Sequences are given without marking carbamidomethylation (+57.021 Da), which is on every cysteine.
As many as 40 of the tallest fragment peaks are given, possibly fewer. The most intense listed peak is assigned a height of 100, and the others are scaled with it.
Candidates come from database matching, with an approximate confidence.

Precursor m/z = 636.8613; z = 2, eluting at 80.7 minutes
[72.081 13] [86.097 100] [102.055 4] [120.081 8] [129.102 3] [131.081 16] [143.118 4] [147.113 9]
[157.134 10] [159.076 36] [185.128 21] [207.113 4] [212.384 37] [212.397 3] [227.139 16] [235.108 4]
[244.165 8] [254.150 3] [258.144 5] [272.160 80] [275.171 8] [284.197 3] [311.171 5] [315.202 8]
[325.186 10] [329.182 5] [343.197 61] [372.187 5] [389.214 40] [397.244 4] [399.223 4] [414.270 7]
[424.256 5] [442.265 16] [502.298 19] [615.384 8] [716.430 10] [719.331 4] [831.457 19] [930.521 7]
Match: SALAVDTILNQK
Match probability: 0.99
PTMs: none; Intensity explained: 85%; Cleavages seen: 10 of 11; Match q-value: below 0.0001; Protein's organism: Cryptococcus neoformans
Fragment ions:
72.081: imm V
86.097: imm L/I
129.102: y1-H2O
131.081: a2
147.113: y1
157.134: internal-AL-CO
159.076: b2
185.128: internal-AL
244.165: a3
254.150: b3-H2O
258.144: y2-NH3
272.160: b3
275.171: y2
284.197: internal-LAV
315.202: a4
325.186: b4-H2O
343.197: b4
372.187: y3-NH3
389.214: y3
399.223: internal-LAVD
414.270: a5
424.256: b5-H2O
442.265: b5
502.298: y4
615.384: y5
716.430: y6
831.457: y7
930.521: y8

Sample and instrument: Derived from Cryptococcus neoformans VNI. The study asks how combined iron and copper exposure changes the cytoplasmic proteome of two clinical isolates of Cryptococcus neoformans var. grubii VNI with high and low pathogenicity. Each isolate was grown in minimal medium with or without 50 µM iron plus 500 µM copper, in four biological replicates, and the conditions were compared by label-free quantitative proteomics. Sample details: strain: clinical isolate 2807 (VNI); material: cytoplasmic protein extract of yeast cells; medium: minimal medium. Enzyme: trypsin. These spectra were measured on Q Exactive HF.